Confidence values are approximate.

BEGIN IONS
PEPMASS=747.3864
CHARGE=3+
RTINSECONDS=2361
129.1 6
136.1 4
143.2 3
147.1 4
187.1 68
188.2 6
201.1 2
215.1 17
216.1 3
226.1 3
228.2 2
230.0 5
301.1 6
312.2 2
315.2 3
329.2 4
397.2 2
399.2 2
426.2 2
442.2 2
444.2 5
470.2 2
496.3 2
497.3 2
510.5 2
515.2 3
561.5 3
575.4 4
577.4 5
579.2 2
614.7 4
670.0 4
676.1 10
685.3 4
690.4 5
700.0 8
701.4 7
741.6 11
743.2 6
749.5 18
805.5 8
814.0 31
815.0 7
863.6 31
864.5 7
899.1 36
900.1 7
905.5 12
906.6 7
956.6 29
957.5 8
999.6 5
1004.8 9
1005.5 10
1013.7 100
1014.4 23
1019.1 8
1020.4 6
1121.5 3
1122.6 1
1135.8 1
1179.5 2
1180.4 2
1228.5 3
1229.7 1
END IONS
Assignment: TLNDAVEVK(ac)HADNTLTFGPR
Match probability: 85%
Mods: acetylation on K9; Chemical formula: C97H154N28O33; Calculated mass: 2239.1233 Da; Share of listed intensity explained: 72%; Backbone bonds with an ion: 12 of 19; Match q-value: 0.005; Observed mass: 2239.137 Da
Ions assigned: 187.1: a2, 215.1: b2, 301.1: a3, 426.2: b4-H2O, 444.2: b4, 497.3: b5-H2O, 515.2: b5, 575.4: b10^2+, 577.4: y5, 614.7: y11^2+, 676.1: y18^3+, 690.4: y6, 700.0: y12^2+, 741.6: precursor-H2O^3+, 743.2: b7, 749.5: y13^2+, 814.0: y14^2+, 863.6: y15^2+, 899.1: y16^2+, 905.5: y8, 906.6: y8 M+1, 956.6: y17^2+ or b17^2+, 1004.8: y18-H2O^2+ or y18-NH3^2+, 1013.7: y18^2+, 1020.4: y9, 1228.5: y11, 1229.7: y11 M+1

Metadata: Cleaved with trypsin. The fragmentation method was HCD, and the measurements were made on Orbitrap Fusion. Fragment masses are of low resolution, good to about 0.5 m/z.